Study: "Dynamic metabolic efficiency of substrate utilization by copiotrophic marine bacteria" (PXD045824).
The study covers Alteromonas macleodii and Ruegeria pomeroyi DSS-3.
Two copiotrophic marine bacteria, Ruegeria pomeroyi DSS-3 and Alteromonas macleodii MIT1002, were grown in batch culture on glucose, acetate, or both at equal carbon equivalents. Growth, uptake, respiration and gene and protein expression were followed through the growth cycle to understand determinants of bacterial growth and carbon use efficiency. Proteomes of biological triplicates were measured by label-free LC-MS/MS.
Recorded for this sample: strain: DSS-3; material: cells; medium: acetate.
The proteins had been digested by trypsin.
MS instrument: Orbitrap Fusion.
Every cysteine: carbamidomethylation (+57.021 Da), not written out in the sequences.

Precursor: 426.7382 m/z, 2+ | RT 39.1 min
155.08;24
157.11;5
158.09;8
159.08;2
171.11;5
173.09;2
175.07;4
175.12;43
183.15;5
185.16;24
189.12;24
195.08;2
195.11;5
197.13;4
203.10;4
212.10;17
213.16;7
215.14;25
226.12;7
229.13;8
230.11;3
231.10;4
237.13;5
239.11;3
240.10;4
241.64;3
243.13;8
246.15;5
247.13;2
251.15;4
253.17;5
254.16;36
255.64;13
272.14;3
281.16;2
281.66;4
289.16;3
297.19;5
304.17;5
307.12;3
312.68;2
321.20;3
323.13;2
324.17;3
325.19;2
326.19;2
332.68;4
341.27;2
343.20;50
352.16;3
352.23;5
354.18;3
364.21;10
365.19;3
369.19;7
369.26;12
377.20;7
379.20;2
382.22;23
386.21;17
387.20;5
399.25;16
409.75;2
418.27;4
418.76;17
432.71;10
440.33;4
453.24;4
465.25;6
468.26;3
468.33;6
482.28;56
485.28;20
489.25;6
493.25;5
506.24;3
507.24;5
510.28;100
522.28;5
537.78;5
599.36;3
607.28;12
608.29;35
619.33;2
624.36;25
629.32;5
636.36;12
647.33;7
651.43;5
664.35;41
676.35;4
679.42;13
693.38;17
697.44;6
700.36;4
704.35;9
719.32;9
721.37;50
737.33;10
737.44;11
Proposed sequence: RPQQPGGI, almost certain
PTMs: none | Chemical formula: C36H61N13O11 | Theoretical neutral mass: 851.4613 Da | Precursor error: +0.6 ppm | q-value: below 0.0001 | Taxon: Ruegeria pomeroyi | Precursor neutral mass: 851.462 Da
Annotation:
| m/z | ion |
|---|---|
| 171.11 | y2-H2O |
| 189.12 | y2 |
| 212.10 | internal PGG |
| 237.13 | b2-NH3 |
| 246.15 | y3 |
| 247.13 | b4-NH3 2+ |
| 254.16 | b2 |
| 255.64 | b4 2+ |
| 304.17 | b5 2+ |
| 324.17 | b6-NH3 2+ |
| 325.19 | y4-H2O |
| 332.68 | b6 2+ |
| 343.20 | y4 |
| 354.18 | internal PQQ |
| 364.21 | b3-H2O |
| 365.19 | b3-NH3 |
| 382.22 | b3 |
| 482.28 | a4 |
| 493.25 | b4-NH3 |
| 510.28 | b4 |
| 636.36 | a6 |
| 647.33 | b6-NH3 |
| 664.35 | b6 |
| 693.38 | a7 |
| 704.35 | b7-NH3 |
| 721.37 | b7 |